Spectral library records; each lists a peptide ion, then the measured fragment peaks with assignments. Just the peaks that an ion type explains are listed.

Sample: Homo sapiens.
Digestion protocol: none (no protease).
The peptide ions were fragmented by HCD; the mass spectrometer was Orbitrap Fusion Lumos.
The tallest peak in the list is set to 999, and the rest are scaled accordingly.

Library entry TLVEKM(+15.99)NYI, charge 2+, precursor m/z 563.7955
132.102 (78) "y(1)"
136.076 (400) "imm(Y)"
187.144 (999) "a(2)"
215.139 (400) "b(2)"
277.155 (47) "y(2)-H2O"
295.165 (39) "y(2)"
314.208 (37) "b(3)"
425.151 (45) "int(M(+15.99)NY)"
456.728 (39) "y(7)^2"
553.243 (51) "int(KM(+15.99)NY)"
684.340 (98) "y(5)"
749.385 (50) "y(6)-CH4SO"
813.381 (128) "y(6)"
832.424 (125) "b(7)"
848.453 (134) "y(7)-CH4SO"
895.426 (69) "y(7)-NH3"
912.449 (353) "y(7)"
Est. probability: 0.99

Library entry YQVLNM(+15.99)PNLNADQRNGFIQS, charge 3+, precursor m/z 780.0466
120.081 (226) "imm(F)"
136.076 (556) "imm(Y)"
212.103 (227) "int(PN)"
216.098 (650) "y(2)-H2O"
217.082 (567) "y(2)-NH3"
228.134 (101) "int(QV)"
234.108 (329) "y(2)"
242.150 (240) "int(IQ)"
262.086 (119) "int(NM(+15.99))"
275.103 (173) "b(2)-NH3"
292.129 (999) "b(2)"
315.130 (53) "int(ADQ)"
319.139 (79) "int(NGF)"
325.187 (67) "int(PNL)"
327.203 (97) "int(VLN)"
329.182 (78) "y(3)-H2O"
347.193 (71) "y(3)"
375.170 (131) "int(LNM(+15.99))"
391.198 (489) "b(3)"
439.230 (67) "int(PNLN)"
474.238 (67) "int(VLNM(+15.99))"
504.282 (165) "b(4)"
601.298 (145) "b(5)-NH3"
618.325 (127) "b(5)"
625.295 (89) "y(11)^2"
748.333 (119) "b(6)-NH3"
765.358 (363) "b(6)"
798.416 (68) "b(7)-CH4SO"
922.940 (103) "b(16)^2"
932.457 (108) "y(8)-NH3"
949.483 (181) "y(8)"
965.956 (76) "y(17)-NH3^2"
974.458 (70) "y(17)^2"
976.458 (97) "b(8)"
987.961 (100) "b(17)-NH3^2"
1053.013 (64) "b(18)^2"
1064.506 (182) "y(9)"
1135.547 (145) "y(10)"
1232.565 (154) "y(11)-NH3"
1249.589 (264) "y(11)"
1362.671 (97) "y(12)"
1556.731 (72) "y(14)-NH3"
1573.763 (130) "y(14)"
Est. probability: 0.99

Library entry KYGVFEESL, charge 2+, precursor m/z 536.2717
120.081 (318) "imm(F)"
132.102 (999) "y(1)"
136.076 (218) "imm(Y)"
201.123 (123) "y(2)-H2O"
219.134 (927) "y(2)"
292.165 (74) "b(2)"
304.165 (59) "int(GVF)"
320.159 (58) "int(YGV)"
330.165 (103) "y(3)-H2O"
348.177 (51) "y(3)"
406.161 (132) "int(FEE)"
420.261 (88) "a(4)"
433.208 (66) "int(GVFE)"
448.255 (276) "b(4)"
459.208 (37) "y(4)-H2O"
493.194 (59) "int(FEES)"
527.267 (53) "p-H2O^2"
567.329 (103) "a(5)"
577.308 (44) "b(5)-H2O"
595.324 (271) "b(5)"
696.372 (82) "a(6)"
706.358 (65) "b(6)-H2O"
724.367 (487) "b(6)"
835.397 (126) "b(7)-H2O"
922.429 (291) "b(8)-H2O"
940.443 (609) "b(8)"
Est. probability: 0.99

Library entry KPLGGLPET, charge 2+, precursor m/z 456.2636
120.066 (348) "y(1)"
226.155 (57) "b(2)"
228.134 (37) "int(LGG)"
231.098 (107) "y(2)-H2O"
268.166 (24) "int(PLG)"
321.229 (43) "b(3)-H2O"
325.188 (66) "int(PLGG)"
328.151 (231) "y(3)-H2O"
332.213 (58) "b(7)^2"
339.239 (42) "b(3)"
346.161 (200) "y(3)"
396.261 (24) "b(4)"
438.274 (125) "int(PLGGL)"
447.259 (65) "p-H2O^2"
453.282 (65) "b(5)"
535.325 (39) "int(PLGGLP)"
538.371 (74) "a(6)"
548.357 (40) "b(6)-H2O"
566.366 (999) "b(6)"
663.420 (59) "b(7)"
764.465 (67) "a(8)"
774.452 (25) "b(8)-H2O"
792.461 (416) "b(8)"
Est. probability: 0.99

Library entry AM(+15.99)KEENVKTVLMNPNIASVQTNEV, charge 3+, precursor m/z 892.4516
155.082 (150) "b(2)-CH4SO"
219.080 (260) "b(2)"
229.118 (999) "y(2)-H2O"
247.129 (218) "y(2)"
314.207 (145) "int(TVL)"
315.166 (150) "int(SVQ)"
325.187 (583) "int(PNI)"
326.147 (313) "int(NPN)"
327.132 (185) "int(TNE-H2O)"
343.161 (129) "y(3)-H2O"
345.140 (539) "int(TNE)"
359.174 (167) "int(LMN)"
361.172 (230) "y(3)"
386.203 (143) "int(NIAS)"
396.224 (379) "int(PNIA)"
439.230 (206) "int(NPNI)"
442.303 (152) "int(KTVL)"
462.220 (203) "y(4)"
473.199 (218) "int(QTNE)"
476.218 (181) "b(4)"
483.255 (174) "int(PNIAS)"
572.266 (324) "y(5)-H2O"
573.248 (174) "y(5)-NH3"
590.277 (271) "y(5)"
605.261 (213) "b(5)"
630.339 (133) "b(11)^2"
695.860 (191) "b(12)^2"
719.301 (174) "b(6)"
744.368 (184) "b(13)-NH3^2"
752.880 (871) "b(13)^2"
818.370 (723) "b(7)"
849.919 (181) "b(15)-NH3^2"
858.428 (931) "b(15)^2"
914.968 (385) "b(16)^2"
915.473 (499) "b(16)^2 isotope"
946.470 (172) "b(8)"
950.488 (175) "b(17)^2"
950.990 (261) "b(17)^2 isotope"
984.995 (397) "b(18)-H2O^2"
985.501 (526) "b(18)-H2O^2 isotope"
994.005 (252) "b(18)^2"
1034.533 (133) "b(19)-H2O^2"
1146.582 (304) "b(10)"
1171.590 (182) "y(11)"
1259.668 (237) "b(11)"
1326.717 (176) "b(12)-CH4SO"
1390.711 (251) "b(12)"
1391.711 (268) "b(12) isotope"
1440.750 (261) "b(13)-CH4SO"
1504.750 (497) "b(13)"
Est. probability: 0.99

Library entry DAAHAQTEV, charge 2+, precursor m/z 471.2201
110.071 (189) "imm(H)"
118.086 (814) "y(1)"
159.076 (420) "a(2)"
187.071 (282) "b(2)"
200.103 (36) "int(AQ)"
203.102 (130) "int(TE-CO)"
209.103 (173) "int(AH)"
213.087 (124) "int(TE-H2O)"
229.118 (584) "y(2)-H2O"
231.097 (278) "int(TE)"
247.128 (55) "y(2)"
280.139 (98) "int(AAH)"
297.635 (72) "b(6)^2"
330.167 (34) "y(3)-H2O"
337.162 (70) "int(HAQ)"
339.154 (317) "b(7)-H2O^2"
348.157 (111) "b(7)^2"
351.176 (44) "int(AAHA)"
367.172 (174) "a(4)"
395.167 (627) "b(4)"
403.675 (176) "b(8)-H2O^2"
408.200 (64) "int(AHAQ)"
438.209 (141) "a(5)"
448.193 (44) "b(5)-H2O"
466.204 (704) "b(5)"
566.268 (127) "a(6)"
576.252 (46) "b(6)-H2O"
577.240 (56) "b(6)-NH3"
594.263 (987) "b(6)"
667.315 (78) "a(7)"
677.300 (999) "b(7)-H2O"
695.311 (854) "b(7)"
755.371 (36) "y(7)"
796.356 (102) "a(8)"
806.342 (403) "b(8)-H2O"
824.353 (585) "b(8)"
Est. probability: 0.99